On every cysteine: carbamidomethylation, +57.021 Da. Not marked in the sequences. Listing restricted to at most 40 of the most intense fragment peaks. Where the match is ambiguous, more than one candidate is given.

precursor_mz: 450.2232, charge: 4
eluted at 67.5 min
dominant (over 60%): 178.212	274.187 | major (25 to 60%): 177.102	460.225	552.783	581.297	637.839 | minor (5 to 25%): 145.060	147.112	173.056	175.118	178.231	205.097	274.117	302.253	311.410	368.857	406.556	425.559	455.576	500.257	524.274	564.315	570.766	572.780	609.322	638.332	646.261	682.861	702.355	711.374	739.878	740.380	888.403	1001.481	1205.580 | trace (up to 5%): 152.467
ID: DGFGFIK(gg)CVDRDVR
Confidence in the match: high
Other contenders: -
Elemental formula: C77H120N24O24S
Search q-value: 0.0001
Protein: Cold shock domain-containing protein E1 (CSDE1, O75534)
Residues: 358-371
Organism: Homo sapiens
Neutral mass: 1796.864 Da
Residues whose order the peaks leave open: D1-G2, C8-D12
Fragment assignments: 175.118: y1 +R | 274.187: y2 +V | 460.225: y7^2 | 581.297: y8^2 +K(gg) | 637.839: y9^2 +I | 425.559: y9^3 | 711.374: y10^2 +F | 739.878: y11^2 +G | 173.056: b2 +DG | 572.780: y8-NH3^2 | 702.355: y10-H2O^2 | 145.060: a2 | 177.102: internal GF-CO | 205.097: internal GF | 740.380: y11^2 isotope

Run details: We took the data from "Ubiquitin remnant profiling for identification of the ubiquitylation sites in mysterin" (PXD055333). The sample under study is from Homo sapiens. Sample details: strain: HEK293T; material: cells; genotype: mysterin RING finger mutant (H4014N) overexpression; extract: K-ε-GG ubiquitin remnant peptide enrichment. The proteins were cleaved with trypsin. MS instrument: Orbitrap Fusion Lumos | fragmentation: HCD.